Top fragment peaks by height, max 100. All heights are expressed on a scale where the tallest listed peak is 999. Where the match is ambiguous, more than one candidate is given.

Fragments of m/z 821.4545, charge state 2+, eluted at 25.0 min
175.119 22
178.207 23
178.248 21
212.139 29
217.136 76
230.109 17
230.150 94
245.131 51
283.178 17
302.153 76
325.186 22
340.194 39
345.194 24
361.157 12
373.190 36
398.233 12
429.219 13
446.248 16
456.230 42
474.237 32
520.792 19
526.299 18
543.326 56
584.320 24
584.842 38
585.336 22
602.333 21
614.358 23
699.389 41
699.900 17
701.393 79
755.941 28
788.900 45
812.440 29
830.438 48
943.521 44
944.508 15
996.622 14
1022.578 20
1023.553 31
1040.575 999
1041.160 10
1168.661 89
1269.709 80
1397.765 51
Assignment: MLGATKPLESAPGTIR (confidence 99%)
Mods: none
Chemical formula: C71H124N20O22S
Calculated mass: 1640.8920 Da
Source protein: Uncharacterized protein (I4F81_012741, A0ACC3CK54)
Measured neutral mass: 1640.894 Da
Specificity: one end was not made by the enzyme
Residues whose order the peaks leave open: P12-I15
Labelled peaks: 175.119 = y1, 212.139 = TK-H2O internal, 217.136 = a2, 230.150 = TK internal, 245.131 = b2, 302.153 = b3, 345.194 = a4, 373.190 = b4, 456.230 = b5-H2O, 474.237 = b5, 520.792 = y10++, 526.299 = y5-NH3, 543.326 = y5, 584.320 = b6-H2O, 584.842 = y11++, 602.333 = b6, 614.358 = y6, 699.389 = b7, 701.393 = y7, 755.941 = y15++, 812.440 = precursor-H2O++, 830.438 = y8, 943.521 = y9, 1022.578 = y10-H2O, 1023.553 = y10-NH3, 1040.575 = y10, 1168.661 = y11, 1269.709 = y12, 1397.765 = y14

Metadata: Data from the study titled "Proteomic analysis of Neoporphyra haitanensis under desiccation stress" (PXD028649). Sample: Pyropia haitanensis. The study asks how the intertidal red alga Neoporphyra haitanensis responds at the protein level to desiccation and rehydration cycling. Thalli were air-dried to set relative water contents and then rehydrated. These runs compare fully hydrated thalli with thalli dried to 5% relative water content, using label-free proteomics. The sample: material: thalli; treatment: desiccation to 5% relative water content. enzyme=trypsin. Spectra from Orbitrap Fusion Lumos, fragmentation method HCD.